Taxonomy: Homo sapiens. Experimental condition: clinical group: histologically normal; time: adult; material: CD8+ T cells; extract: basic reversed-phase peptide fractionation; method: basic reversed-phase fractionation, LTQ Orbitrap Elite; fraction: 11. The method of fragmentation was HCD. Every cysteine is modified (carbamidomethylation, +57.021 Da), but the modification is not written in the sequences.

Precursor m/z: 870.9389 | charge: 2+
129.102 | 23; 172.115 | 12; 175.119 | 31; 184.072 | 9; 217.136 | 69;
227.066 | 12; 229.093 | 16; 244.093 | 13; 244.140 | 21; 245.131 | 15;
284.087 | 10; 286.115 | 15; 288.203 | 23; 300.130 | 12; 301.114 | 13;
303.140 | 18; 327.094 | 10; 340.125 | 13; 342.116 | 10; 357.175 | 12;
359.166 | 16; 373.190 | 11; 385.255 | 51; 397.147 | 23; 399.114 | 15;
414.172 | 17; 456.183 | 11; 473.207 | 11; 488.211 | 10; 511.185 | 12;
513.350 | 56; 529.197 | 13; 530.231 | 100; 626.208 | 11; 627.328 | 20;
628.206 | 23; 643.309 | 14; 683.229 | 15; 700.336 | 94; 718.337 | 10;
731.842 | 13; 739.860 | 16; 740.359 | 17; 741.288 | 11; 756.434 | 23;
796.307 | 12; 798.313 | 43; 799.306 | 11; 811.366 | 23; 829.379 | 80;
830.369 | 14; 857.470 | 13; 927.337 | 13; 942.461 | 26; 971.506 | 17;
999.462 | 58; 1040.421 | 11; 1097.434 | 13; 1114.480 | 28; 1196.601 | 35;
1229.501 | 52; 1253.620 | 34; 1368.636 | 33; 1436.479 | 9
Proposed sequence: MIQDGPQNTGADKPLR, 99%
Chemical formula: C72H121N23O25S
Monoisotopic mass: 1739.8625 Da
Mass error: +0.4 ppm
Matched intensity: 25%
Protein match: Far upstream element-binding protein 1 (FUBP1, Q96AE4)
Protein positions: 221-236
Precursor neutral mass: 1739.863 Da
Residues whose order the peaks leave open: M1-I2, G5-T9, G10-D12
Fragment annotation:
| m/z | ion |
|---|---|
| 175.119 | y1 |
| 217.136 | a2 |
| 244.093 | GAD internal |
| 245.131 | b2 |
| 288.203 | y2 |
| 301.114 | QDG internal |
| 357.175 | IQD internal |
| 373.190 | b3 |
| 385.255 | y3 |
| 488.211 | b4 |
| 513.350 | y4 |
| 627.328 | y12^2 |
| 718.337 | b14-18^2 |
| 740.359 | y14-17^2 |
| 756.434 | y7 |